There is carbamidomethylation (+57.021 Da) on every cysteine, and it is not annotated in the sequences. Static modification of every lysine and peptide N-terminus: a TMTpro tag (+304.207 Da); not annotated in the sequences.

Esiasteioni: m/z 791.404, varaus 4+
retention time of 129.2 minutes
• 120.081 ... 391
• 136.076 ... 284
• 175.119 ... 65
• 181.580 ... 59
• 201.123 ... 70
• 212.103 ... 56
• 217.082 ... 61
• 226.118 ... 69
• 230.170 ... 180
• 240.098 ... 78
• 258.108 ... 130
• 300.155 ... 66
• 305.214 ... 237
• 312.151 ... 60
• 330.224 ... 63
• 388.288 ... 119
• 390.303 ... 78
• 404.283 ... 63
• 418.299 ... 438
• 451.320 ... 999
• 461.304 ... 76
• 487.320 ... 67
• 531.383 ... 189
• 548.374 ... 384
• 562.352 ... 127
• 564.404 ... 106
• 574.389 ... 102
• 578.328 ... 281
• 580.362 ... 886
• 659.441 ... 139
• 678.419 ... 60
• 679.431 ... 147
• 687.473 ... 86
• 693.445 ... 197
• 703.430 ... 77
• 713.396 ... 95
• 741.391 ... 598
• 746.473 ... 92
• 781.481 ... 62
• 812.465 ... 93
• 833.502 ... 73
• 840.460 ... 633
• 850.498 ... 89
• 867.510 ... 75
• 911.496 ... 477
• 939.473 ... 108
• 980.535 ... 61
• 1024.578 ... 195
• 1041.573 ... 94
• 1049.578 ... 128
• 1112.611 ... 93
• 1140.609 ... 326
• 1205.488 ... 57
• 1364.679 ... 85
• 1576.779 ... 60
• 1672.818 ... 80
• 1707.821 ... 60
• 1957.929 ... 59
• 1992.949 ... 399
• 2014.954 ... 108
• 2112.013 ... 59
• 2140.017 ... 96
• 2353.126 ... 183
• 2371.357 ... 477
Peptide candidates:
#1 ILQSSSEVGYDAMLGDFVNMVEK and a sodium ion in place of a proton (+21.982 Da), position not fixed by the fragments (confidence 0.90)
Observed mass: 3161.587 Da
Fragment annotation: 120.08: F immonium, 136.08: Y immonium, 217.08: int SE, 305.21: tag ion, 390.30: a1, 418.30: b1, 451.32: y1, 531.38: b2, 562.35: y2-H2O, 580.36: y2, 659.44: b3, 679.43: y3, 746.47: b4, 833.50: b5, 1049.58: b7, 1576.78: b12, 1707.82: b13, 1957.93: y14, 1992.95: b16, 2014.95: y15, 2112.01: a17, 2140.02: b17, 2353.13: b19

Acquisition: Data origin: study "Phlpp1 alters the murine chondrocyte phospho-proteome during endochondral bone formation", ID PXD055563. Species sampled: Mus musculus. Recorded for this sample: material: chondrocytes; extract: total protein (unenriched); fraction: 07. The protein sample was treated with trypsin for digestion. Analysis was carried out on Orbitrap Fusion Lumos.